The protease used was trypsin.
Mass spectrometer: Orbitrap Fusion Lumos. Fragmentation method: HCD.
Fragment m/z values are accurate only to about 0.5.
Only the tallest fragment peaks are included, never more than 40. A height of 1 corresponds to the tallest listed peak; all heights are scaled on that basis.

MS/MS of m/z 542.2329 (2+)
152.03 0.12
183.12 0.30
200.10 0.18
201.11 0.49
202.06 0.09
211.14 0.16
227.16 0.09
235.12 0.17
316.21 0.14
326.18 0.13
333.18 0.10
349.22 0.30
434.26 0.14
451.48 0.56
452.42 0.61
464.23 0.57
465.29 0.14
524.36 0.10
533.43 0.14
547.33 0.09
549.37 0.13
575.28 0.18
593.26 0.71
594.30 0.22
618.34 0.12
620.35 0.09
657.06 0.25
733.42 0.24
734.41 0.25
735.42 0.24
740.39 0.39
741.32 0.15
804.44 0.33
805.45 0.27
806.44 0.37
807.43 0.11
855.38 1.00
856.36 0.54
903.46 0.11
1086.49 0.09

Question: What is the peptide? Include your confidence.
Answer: EVDFEDSSR - 99%

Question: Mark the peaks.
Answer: 201.11 [a2]; 211.14 [b2-H2O]; 316.21 [a3]; 326.18 [b3-H2O]; 349.22 [y3]; 464.23 [y4]; 465.29 [y4+i]; 533.43 [p-H2O^2]; 575.28 [y5-H2O]; 593.26 [y5]; 594.30 [y5+i]; 620.35 [b5]; 740.39 [y6]; 741.32 [y6+i]; 855.38 [y7]; 856.36 [y7+i]

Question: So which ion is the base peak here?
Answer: The peak at m/z 855.38 comes from y7, that is, the last 7 residues (DFEDSSR), charge 1+.

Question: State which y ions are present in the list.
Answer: y3, y4, y5, y6 and y7.

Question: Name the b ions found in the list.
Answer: b5.